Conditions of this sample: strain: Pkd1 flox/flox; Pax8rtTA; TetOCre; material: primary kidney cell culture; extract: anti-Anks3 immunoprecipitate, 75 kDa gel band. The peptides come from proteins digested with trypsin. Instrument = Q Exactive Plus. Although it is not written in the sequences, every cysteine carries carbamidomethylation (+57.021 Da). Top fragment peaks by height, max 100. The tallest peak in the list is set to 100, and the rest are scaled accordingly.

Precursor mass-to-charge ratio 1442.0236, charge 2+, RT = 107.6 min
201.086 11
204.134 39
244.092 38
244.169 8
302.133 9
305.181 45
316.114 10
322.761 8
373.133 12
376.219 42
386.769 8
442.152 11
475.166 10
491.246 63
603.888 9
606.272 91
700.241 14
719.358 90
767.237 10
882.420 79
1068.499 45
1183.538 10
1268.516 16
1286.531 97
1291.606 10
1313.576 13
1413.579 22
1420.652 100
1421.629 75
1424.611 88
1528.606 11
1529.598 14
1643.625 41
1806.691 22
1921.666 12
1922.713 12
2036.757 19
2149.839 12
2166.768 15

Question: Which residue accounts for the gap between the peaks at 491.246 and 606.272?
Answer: Here the gap is 115.026, a match for aspartate (D) with its residue mass of 115.027.

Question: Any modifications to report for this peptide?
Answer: The answer is no.

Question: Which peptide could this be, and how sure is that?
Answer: GDAETDEEDDYDDDDDWYLDDATGK (near certain)

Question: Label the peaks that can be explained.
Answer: 201.086: AE internal; 204.134: y2; 244.092: b3; 302.133: AET internal; 305.181: y3; 316.114: DAE internal; 373.133: b4; 376.219: y4; 475.166: ETDE internal; 491.246: y5; 606.272: y6; 700.241: b7-H2O; 719.358: y7; 882.420: y8; 1068.499: y9; 1183.538: y10; 1413.579: y12; 1528.606: y13; 1529.598: y13 M+1; 1643.625: y14; 1806.691: y15; 2036.757: y17

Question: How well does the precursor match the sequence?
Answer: The calculated value is m/z 1442.0234, and the resulting error is +0.1 ppm.

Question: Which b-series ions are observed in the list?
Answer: b3 and b4.

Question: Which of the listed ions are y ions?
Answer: y2, y3, y4, y5, y6, y7, y8, y9, y10, y12, y13, y14, y15 and y17.

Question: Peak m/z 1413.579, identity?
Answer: The ion at m/z 1413.579 is y12, corresponding to the last 12 residues (DDDWYLDDATGK), charge 1+.